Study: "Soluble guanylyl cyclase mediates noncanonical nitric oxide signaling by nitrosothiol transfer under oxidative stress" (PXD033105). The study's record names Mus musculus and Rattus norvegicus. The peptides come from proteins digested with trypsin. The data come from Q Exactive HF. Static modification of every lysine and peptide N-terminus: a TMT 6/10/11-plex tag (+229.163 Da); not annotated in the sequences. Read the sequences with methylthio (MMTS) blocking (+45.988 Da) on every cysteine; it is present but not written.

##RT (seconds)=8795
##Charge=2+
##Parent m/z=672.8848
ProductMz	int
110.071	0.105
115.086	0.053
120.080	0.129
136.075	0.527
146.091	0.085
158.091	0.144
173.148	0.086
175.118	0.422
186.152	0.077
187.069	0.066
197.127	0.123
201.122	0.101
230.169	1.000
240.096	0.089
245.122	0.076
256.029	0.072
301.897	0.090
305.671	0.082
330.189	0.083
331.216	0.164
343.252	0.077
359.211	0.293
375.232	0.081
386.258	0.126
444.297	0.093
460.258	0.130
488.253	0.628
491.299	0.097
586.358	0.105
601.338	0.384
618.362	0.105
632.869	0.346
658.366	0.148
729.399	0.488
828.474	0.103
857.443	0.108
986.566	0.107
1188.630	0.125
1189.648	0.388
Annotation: y1-NH3 = 158.091 | y1 = 175.118 | internal LS = 201.122 | whole tag = 230.169 | y2-NH3 = 245.122 | a1 = 331.216 | b1 = 359.211 | y3 = 375.232 | a2 = 460.258 | b2 = 488.253 | b3 = 601.338 | b4 = 729.399 | b5 = 857.443 | y8 = 986.566
Top hit: EELQQILSR 99%
Cleavages seen: 7 of 8
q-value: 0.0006
Precursor neutral mass: 1343.755 Da
Order not shown by the fragments: L7-S8